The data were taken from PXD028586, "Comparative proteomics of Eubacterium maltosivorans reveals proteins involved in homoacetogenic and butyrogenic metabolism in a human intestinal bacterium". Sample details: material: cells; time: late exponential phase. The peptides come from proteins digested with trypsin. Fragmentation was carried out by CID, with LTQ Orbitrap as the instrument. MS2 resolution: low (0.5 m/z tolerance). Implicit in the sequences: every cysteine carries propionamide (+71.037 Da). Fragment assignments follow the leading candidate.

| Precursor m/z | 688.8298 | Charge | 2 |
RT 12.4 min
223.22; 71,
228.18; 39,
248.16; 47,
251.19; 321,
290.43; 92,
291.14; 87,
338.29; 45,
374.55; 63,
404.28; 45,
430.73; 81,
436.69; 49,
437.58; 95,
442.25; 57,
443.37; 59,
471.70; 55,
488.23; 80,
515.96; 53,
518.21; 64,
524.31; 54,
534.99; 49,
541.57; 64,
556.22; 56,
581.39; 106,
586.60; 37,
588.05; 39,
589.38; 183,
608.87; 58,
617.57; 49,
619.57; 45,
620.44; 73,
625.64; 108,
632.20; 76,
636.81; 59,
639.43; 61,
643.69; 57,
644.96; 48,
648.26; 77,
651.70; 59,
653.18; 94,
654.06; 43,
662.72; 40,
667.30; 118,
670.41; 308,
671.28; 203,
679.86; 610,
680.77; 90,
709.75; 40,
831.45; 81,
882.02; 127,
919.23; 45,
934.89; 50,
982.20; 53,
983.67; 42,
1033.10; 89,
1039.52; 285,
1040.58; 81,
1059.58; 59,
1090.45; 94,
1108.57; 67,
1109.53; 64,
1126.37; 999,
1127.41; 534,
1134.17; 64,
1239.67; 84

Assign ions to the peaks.
- 639.43: y5
- 1039.52: y10
- 1126.37: y11
- 1239.67: y12
- 620.44: y12(2+)
- 251.19: b2
- 338.29: b3
- 1108.57: y11-18
- 223.22: a2
- 679.86: parent-18(2+)
- 1040.58: y10+i
- 1127.41: y11+i

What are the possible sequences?
HISGTGGQSDYVR, probability 0.99

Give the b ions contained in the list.
b2 and b3.

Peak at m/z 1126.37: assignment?
m/z 1126.37 corresponds to y11, i.e. the last 11 residues (SGTGGQSDYVR), charge 1+.